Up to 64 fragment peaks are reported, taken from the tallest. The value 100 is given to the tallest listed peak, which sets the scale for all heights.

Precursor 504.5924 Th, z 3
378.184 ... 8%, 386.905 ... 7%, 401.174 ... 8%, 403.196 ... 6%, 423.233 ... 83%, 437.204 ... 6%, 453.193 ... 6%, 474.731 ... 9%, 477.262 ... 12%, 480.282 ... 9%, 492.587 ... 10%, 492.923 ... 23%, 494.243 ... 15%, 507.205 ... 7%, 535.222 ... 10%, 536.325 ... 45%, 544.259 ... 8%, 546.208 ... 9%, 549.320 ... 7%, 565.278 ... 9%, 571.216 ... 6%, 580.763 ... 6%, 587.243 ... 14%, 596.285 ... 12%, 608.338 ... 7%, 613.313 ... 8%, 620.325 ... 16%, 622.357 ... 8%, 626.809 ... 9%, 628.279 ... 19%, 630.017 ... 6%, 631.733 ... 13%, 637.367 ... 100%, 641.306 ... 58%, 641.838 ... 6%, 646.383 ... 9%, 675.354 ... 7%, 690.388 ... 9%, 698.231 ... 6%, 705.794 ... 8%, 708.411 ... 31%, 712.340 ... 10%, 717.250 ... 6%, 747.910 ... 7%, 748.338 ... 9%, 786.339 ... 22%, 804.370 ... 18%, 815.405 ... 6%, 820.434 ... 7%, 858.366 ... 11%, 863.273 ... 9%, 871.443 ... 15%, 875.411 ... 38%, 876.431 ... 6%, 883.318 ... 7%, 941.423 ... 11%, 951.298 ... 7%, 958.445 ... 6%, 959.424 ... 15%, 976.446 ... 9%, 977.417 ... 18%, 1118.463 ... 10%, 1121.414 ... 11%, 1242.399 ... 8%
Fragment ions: y3+ at 423.23 | y4+ at 536.33 | y5+ at 637.37 | y6+ at 708.41 | b4+ at 494.24 | b5+ at 641.31 | b6+ at 804.37 | b7+ at 875.41 | b8+ at 976.45 | y6-H2O+ at 690.39 | y10-H2O++ at 626.81 | b7-NH3+ at 858.37 | b8-H2O+ at 958.45 | b8-NH3+ at 959.42 | a5+ at 613.31
Candidates, best first: {"QLHDFYATIFTR": "99%"}
Modified residues: none
Formula: C71H102N18O19
Calculated monoisotopic mass: 1510.7569 Da
Precursor mass error: -1.0 ppm
Explained intensity: 50%
Neutral mass: 1510.755 Da

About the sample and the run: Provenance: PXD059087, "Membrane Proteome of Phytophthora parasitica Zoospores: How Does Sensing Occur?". Sample organism: Phytophthora nicotianae. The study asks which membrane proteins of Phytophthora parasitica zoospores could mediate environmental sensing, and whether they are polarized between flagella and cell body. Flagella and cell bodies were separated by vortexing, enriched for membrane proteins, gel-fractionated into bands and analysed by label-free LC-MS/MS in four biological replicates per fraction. Digestion enzyme: trypsin. The data come from timsTOF Pro.